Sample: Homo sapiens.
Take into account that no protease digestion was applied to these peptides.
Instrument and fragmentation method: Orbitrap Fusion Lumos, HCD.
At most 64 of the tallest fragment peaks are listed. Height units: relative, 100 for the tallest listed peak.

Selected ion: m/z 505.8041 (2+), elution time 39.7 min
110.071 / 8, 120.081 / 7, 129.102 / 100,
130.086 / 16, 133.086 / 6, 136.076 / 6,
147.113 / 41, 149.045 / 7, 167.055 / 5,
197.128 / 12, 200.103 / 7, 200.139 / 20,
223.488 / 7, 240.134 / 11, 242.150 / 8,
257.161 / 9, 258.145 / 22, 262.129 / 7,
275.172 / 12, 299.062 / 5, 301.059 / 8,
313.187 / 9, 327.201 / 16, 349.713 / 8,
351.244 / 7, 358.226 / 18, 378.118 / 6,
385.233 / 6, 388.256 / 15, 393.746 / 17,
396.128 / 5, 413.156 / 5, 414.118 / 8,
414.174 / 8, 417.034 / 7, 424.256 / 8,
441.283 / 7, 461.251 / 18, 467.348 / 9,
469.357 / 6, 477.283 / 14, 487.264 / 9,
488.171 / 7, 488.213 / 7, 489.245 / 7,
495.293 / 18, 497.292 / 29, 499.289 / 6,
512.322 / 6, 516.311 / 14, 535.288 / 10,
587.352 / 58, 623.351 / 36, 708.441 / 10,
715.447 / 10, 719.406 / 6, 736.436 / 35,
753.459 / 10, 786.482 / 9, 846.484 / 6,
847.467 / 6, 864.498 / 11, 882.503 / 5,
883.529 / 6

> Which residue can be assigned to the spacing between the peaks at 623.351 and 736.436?
Taking the difference yields 113.085, in agreement with leucine or isoleucine (L/I), residue mass 113.084.

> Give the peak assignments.
147.113 = y1, 275.172 = y2, 388.256 = y3, 516.311 = y4, 587.352 = y5, 715.447 = y6, 358.226 = y6^2+, 786.482 = y7, 393.746 = y7^2+, 424.256 = b4, 495.293 = b5, 623.351 = b6, 736.436 = b7, 864.498 = b8, 129.102 = y1-H2O, 130.086 = y1-NH3, 257.161 = y2-H2O, 258.145 = y2-NH3, 499.289 = y4-NH3, 349.713 = y6-NH3^2+, 385.233 = y7-NH3^2+, 477.283 = b5-H2O, 719.406 = b7-NH3, 846.484 = b8-H2O, 847.467 = b8-NH3, 197.128 = a2, 708.441 = a7, 497.292 = p-NH3^2+, 200.103 = internal-AQ, 200.139 = internal-AK, 242.150 = internal-QL, 313.187 = internal-AQL, 441.283 = internal-KAQL

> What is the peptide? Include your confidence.
(-17.03)-QLAKAQLQK
Posterior probability: 99%
Alternatives: nothing close

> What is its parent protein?
Clathrin heavy chain 1 (CLTC, Q00610), residues 1110 to 1118.

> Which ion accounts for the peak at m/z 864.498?
m/z 864.498, ion b8, the first 8 residues (QLAKAQLQ), charge 1+.

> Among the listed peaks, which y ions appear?
y1, y2, y3, y4, y5, y6 and y7.